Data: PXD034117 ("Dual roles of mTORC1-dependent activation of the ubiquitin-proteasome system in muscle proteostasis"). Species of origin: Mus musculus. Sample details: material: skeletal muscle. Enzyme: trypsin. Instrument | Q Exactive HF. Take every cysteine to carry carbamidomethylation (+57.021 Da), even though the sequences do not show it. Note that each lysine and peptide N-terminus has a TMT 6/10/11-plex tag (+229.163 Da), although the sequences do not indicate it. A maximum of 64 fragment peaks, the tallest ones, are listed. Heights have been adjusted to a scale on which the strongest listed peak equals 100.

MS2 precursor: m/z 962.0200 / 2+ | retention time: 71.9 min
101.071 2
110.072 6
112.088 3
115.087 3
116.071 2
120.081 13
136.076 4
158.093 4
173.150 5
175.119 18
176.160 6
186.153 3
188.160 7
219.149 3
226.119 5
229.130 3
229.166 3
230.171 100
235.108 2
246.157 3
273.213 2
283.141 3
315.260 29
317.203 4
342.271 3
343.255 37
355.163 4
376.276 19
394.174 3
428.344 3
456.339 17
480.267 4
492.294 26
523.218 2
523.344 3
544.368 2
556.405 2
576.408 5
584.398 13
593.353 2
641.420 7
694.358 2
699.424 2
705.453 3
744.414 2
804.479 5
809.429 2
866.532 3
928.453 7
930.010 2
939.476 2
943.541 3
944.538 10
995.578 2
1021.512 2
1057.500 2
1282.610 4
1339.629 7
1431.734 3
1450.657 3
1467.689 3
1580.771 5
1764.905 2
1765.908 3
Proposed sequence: IIQGPQESFSDFVAR
Confidence: 0.99
Modified residues: only the fixed ones | Chemical formula: C84[13C]4H136N21[15N]O26 | Precursor error: +8.0 ppm | Share of listed intensity explained: 72% | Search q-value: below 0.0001 | Neutral mass: 1922.025 Da | Order not fixed by the main ion series: P5-Q6, S8-F9, S10-D11, F12-V13
Explained peaks: imm(Q) = 101.071, imm(R-NH3) = 112.088, imm(F) = 120.081, y(1)-NH3 = 158.093, y(1) = 175.119, int PQ = 226.119, y(2)-NH3 = 229.130, whole tag = 230.171, int SF = 235.108, y(2) = 246.157, int QGP = 283.141, a(1) = 315.260, b(1) = 343.255, int PQE = 355.163, a(2) = 428.344, b(2) = 456.339, y(4) = 492.294, a(3) = 556.405, b(3) = 584.398, b(4) = 641.420, y(6) = 694.358, b(6) = 866.532, y(8) = 928.453, b(7) = 995.578, y(9) = 1057.500, y(11) = 1282.610, y(12) = 1339.629, b(11) = 1431.734, y(13)-NH3 = 1450.657, y(13) = 1467.689, y(14) = 1580.771